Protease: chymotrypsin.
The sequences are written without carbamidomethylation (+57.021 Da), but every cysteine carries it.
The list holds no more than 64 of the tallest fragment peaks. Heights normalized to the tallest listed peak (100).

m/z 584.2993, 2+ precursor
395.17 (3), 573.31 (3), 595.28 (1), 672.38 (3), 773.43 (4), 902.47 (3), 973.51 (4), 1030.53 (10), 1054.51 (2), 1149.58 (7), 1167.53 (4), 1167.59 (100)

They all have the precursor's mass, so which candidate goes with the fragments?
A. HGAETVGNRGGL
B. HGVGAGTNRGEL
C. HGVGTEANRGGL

Which one? A, HGAETVGNRGGL.

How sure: 0.99
Peaks accounted for: 573.31 is y6, 672.38 is y7, 773.43 is y8, 902.47 is y9, 973.51 is y10, 1030.53 is y11, 395.17 is b4, 595.28 is b6, 1167.59 is precursor